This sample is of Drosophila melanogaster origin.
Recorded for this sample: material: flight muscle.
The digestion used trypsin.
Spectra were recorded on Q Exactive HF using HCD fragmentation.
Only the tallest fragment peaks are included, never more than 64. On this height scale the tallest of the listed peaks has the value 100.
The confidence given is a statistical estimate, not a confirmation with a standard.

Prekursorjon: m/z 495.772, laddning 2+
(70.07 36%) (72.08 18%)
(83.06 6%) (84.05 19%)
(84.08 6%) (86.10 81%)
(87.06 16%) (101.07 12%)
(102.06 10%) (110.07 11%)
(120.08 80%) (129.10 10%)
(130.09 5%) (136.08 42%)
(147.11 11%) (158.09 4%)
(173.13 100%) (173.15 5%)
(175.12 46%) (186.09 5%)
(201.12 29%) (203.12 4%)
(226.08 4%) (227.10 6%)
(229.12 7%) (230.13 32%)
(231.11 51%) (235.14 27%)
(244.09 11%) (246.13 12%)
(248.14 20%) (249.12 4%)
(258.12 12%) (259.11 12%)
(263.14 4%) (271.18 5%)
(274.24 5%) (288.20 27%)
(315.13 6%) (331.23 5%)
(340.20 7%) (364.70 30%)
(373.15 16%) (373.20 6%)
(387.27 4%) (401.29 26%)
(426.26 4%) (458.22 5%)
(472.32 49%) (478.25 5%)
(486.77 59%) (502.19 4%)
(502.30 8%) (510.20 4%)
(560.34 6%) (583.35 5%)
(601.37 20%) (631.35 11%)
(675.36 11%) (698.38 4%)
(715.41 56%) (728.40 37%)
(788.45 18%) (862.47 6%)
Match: QFNEALLR (50%); or QFNEAILR (50%)
The I/L forms fit the peaks equally well.
Ion assignments under the best match: 84.05 E-H2O immonium | 86.10 L/I immonium | 87.06 N immonium | 101.07 a1+ | 102.06 E immonium | 120.08 F immonium | 158.09 y1-NH3+ | 175.12 y1+ | 226.08 internal-NE-H2O | 244.09 internal-NE | 248.14 a2+ | 258.12 b2-H2O+ | 259.11 b2-NH3+ | 271.18 y2-NH3+ | 288.20 y2+ | 315.13 internal-NEA | 373.15 b3-NH3+ | 401.29 y3+ | 472.32 y4+ | 486.77 p-H2O++ | 502.19 b4-NH3+ | 583.35 y5-H2O+ | 601.37 y5+ | 698.38 y6-NH3+ | 715.41 y6+ | 862.47 y7+